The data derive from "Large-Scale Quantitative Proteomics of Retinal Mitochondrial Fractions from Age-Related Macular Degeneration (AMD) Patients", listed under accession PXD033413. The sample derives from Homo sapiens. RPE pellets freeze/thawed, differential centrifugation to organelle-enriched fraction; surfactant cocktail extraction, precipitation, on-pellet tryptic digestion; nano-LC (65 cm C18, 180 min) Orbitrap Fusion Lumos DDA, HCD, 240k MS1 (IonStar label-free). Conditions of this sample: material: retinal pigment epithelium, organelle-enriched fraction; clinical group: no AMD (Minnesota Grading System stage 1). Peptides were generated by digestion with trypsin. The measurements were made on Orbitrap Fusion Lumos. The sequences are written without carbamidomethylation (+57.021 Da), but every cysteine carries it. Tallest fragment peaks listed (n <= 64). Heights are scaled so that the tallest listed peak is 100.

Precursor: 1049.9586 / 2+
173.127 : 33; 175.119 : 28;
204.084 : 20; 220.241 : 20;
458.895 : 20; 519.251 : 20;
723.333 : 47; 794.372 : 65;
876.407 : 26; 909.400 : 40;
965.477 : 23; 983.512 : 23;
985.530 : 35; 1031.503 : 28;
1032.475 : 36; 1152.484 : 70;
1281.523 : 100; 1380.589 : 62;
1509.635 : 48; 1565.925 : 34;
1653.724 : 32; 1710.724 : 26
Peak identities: {"175.119": "y1 +R", "519.251": "y5", "723.333": "y7 +GF", "794.372": "y8 +A", "909.400": "y9 +D", "1152.484": "y11 +NE", "1281.523": "y12 +E", "1380.589": "y13 +V", "1509.635": "y14 +E", "1653.724": "y16 +GS", "1710.724": "y17 +G", "173.127": "a2"}
Peptide: SLSTGGSEVENEDAGFSAADR (99%)
Chemical formula: C84H131N25O38
Calculated monoisotopic mass: 2097.9087 Da
Explained intensity: 68%
Cleavages seen: 11 of 20
Protein match: TBC1 domain family member 14 (TBC1D14, Q9P2M4)
Location: 439-459
Residues whose order the peaks leave open: S1-T4, G6-S7, N11-E12, G15-F16, S17-D20